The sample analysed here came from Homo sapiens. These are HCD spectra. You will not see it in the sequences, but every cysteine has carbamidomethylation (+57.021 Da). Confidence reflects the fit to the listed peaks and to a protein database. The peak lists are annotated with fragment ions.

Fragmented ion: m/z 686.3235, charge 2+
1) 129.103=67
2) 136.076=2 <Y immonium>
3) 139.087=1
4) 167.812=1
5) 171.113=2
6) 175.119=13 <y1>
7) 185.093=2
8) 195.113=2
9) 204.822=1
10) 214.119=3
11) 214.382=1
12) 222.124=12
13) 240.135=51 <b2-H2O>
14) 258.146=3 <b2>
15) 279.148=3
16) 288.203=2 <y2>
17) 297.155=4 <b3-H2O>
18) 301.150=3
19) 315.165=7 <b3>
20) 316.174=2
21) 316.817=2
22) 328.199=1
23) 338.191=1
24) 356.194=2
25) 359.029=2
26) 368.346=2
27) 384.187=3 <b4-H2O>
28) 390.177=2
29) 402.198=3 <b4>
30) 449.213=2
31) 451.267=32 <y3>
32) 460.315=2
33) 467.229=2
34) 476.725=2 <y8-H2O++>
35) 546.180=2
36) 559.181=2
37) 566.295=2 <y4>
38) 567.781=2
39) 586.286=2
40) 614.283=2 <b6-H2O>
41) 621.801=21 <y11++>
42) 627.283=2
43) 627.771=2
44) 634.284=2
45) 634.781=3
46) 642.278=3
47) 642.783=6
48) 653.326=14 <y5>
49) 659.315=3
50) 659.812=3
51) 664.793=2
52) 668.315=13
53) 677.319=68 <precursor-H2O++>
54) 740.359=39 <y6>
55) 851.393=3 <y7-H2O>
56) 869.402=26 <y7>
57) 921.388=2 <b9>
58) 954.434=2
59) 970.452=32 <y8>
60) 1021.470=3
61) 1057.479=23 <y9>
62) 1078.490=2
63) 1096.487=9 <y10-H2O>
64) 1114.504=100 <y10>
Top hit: Q(deam)KGSTESSDYLR
Confidence in the match: almost certain
Mods: deamidation on Q1 | Chemical formula: C56H90N16O24 | Calculated mass: 1370.6314 Da | Cleavages seen: 11 of 11 | Source protein: Protein FAM90A1 (FAM90A1, Q86YD7) | Taxon: Homo sapiens | Precursor neutral mass: 1370.632 Da